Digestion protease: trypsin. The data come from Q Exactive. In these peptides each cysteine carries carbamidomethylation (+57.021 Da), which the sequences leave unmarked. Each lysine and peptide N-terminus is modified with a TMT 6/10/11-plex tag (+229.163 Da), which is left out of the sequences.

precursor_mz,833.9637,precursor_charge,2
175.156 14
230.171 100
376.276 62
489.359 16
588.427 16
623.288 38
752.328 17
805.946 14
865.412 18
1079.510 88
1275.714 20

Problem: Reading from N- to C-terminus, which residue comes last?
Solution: K, lysine.

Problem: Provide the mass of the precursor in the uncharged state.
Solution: 1665.913 Da, obtained as 2 × (m/z − 1.00728).

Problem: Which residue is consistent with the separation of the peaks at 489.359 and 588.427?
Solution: Measured gap 99.068 versus residue mass 99.068: a match to valine (V).

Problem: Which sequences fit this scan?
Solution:
  YDDELVDVLK	0.99

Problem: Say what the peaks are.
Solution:
376.28	y1
489.36	y2
588.43	y3
623.29	b3
752.33	b4
865.41	b5
1079.51	b7
230.17	intact tag

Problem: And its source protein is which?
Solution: Annexin (anxa13, Q6PHG3), residues 60 to 69.

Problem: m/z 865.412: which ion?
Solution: m/z 865.412 is identified as b5, representing the first 5 residues (YDDEL), charge 1+.